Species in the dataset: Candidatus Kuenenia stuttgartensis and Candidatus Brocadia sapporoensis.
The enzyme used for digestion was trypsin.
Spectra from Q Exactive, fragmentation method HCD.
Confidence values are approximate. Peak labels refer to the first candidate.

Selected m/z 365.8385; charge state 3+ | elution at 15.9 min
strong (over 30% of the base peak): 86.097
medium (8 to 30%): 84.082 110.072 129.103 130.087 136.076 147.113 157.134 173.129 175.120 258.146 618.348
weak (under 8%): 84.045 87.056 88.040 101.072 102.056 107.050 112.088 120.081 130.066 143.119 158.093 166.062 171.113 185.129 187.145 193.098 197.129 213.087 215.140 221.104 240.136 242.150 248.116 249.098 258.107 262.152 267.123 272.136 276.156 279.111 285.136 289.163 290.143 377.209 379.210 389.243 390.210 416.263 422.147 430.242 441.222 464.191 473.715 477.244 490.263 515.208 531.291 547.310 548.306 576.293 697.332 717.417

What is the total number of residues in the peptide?
Number of residues: 9.

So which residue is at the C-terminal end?
That is arginine (R).

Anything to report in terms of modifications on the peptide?
No modification to report.

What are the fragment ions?
175.120	y1
289.163	y2
390.210	y3
477.244	y4
697.332	y6
158.093	y1-17
272.136	y2-17
87.056	a1
110.072	imm. H
112.088	imm. R-17
120.081	imm. F
136.076	imm. Y

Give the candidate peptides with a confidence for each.
NFHGYSTNR
Chance of being right: 0.99

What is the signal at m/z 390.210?
The peak at m/z 390.210 comes from y3, that is, the last 3 residues (TNR), charge 1+.

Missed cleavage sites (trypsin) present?
No missed sites.

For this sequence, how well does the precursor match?
Error +3.9 ppm vs. calculated m/z 365.8371.